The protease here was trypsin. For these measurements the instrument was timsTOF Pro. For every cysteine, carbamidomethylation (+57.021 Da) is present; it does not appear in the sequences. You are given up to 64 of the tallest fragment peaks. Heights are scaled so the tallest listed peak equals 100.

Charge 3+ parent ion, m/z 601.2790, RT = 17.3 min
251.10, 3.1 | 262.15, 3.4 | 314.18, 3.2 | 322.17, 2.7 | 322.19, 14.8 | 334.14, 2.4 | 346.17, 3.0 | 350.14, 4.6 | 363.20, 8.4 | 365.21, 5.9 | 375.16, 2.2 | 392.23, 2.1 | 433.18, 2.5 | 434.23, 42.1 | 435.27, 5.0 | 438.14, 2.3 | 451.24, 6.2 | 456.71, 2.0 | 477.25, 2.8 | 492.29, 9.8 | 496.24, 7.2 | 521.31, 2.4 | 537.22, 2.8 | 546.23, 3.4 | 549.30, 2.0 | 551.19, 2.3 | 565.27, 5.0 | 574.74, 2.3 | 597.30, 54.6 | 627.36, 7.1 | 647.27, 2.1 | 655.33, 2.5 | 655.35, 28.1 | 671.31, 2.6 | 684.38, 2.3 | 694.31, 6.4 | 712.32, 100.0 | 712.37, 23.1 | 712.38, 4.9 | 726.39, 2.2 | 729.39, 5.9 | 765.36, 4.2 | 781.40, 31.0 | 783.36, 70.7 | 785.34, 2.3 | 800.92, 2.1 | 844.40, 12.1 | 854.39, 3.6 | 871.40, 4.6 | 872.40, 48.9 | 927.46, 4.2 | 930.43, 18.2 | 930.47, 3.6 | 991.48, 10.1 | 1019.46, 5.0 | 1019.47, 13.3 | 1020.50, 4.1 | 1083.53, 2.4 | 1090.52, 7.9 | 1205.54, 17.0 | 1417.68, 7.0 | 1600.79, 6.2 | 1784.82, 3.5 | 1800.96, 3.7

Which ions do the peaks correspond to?
262.15 = y2, 363.20 = y3, 434.23 = y4, 597.30 = y5, 712.32 = y6, 783.36 = y7, 930.43 = y8, 322.19 = b3, 435.27 = b4, 492.29 = b5, 655.35 = b6, 712.38 = b7, 872.40 = b8, 1019.47 = b9, 1090.52 = b10, 1205.54 = b11, 346.17 = y3-NH3, 694.31 = y6-H2O, 765.36 = y7-H2O, 456.71 = y8-H2O++, 537.22 = y9-NH3++, 854.39 = b8-H2O, 627.36 = a6, 684.38 = a7, 991.48 = a9, 334.14 = internal-FAD, 438.14 = internal-GYGC

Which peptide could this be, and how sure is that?
AHLLGYGCFADYATSR
Estimated confidence: 99%
Not ruled out: n/a

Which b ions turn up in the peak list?
b3, b4, b5, b6, b7, b8, b9, b10 and b11.